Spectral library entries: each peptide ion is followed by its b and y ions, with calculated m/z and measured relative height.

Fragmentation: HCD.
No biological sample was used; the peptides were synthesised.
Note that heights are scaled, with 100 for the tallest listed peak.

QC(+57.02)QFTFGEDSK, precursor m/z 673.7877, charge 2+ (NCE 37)
147.1128 ... 35 y1
234.1448 ... 100 y2
289.0965 ... 46 b2
349.1718 ... 46 y3
417.1551 ... 7 b3
478.2144 ... 12 y4
535.2358 ... 77 y5
682.3043 ... 54 y6
783.3519 ... 47 y7
930.4203 ... 27 y8
1058.4789 ... 6 y9
1218.5095 ... 2 y10

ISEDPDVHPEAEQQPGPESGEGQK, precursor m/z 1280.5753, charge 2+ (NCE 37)
147.1128 ... 8 y1
201.1234 ... 4 b2
275.1714 ... 2 y2
332.1928 ... 23 y3
445.1929 ... 11 b4
461.2354 ... 7 y4
518.2569 ... 17 y5
605.2889 ... 28 y6
657.2726 ... 7 b6
734.3315 ... 2 y7
756.3410 ... 13 b7
831.3843 ... 23 y8
834.3790 ... 3 y16++
888.4058 ... 13 y9
893.4000 ... 28 b8
902.9084 ... 4 y17++
952.4427 ... 2 y18++
985.4585 ... 100 y10
1058.4825 ... 6 y20++
1113.5171 ... 2 y11
1119.4952 ... 4 b10
1190.5323 ... 3 b11
1207.5226 ... 3 b23++
1319.5750 ... 4 b12
1370.6183 ... 3 y13
1441.6554 ... 3 y14
1447.6335 ... 4 b13
1575.6921 ... 6 b14
1667.7507 ... 13 y16
1804.8097 ... 2 y17

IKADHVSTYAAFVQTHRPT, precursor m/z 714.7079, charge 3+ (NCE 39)
120.0655 ... 39 y1
217.1183 ... 100 y2
373.2194 ... 16 y3
510.2783 ... 26 y4
565.3093 ... 15 b5
611.3260 ... 28 y5
664.3777 ... 14 b6
739.3846 ... 59 y6
838.4530 ... 40 y7
985.5214 ... 34 y8
1015.5208 ... 12 b9
1056.5585 ... 14 y9
1086.5579 ... 20 b10
1157.5950 ... 16 b11